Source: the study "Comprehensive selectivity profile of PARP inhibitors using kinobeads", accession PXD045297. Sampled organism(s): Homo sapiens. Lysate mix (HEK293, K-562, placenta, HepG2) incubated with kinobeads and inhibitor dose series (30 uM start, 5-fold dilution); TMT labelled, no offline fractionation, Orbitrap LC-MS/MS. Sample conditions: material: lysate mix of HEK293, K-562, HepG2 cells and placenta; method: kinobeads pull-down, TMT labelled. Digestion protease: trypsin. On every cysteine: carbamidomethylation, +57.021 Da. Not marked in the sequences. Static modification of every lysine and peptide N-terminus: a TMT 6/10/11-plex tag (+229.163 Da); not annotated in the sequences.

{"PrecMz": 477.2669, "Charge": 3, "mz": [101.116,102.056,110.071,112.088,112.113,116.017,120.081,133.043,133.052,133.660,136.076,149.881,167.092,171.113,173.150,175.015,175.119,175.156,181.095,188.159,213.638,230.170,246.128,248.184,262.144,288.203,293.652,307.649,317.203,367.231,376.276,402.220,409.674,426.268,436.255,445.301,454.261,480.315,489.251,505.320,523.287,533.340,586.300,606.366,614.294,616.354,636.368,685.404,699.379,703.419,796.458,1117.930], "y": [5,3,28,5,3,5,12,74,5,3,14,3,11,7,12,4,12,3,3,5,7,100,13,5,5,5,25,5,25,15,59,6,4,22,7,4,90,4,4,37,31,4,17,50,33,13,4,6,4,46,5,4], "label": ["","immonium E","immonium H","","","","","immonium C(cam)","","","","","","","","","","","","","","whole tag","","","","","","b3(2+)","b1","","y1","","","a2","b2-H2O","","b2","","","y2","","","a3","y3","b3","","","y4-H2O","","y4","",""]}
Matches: {"SHCLPTEK": "99%"}
Error: -0.8 ppm
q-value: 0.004
Source protein: Serine/threonine-protein kinase haspin (HASPIN, Q8TF76)
Species: Homo sapiens
Measured neutral mass: 1428.779 Da
Peptide ends: one end was not made by the enzyme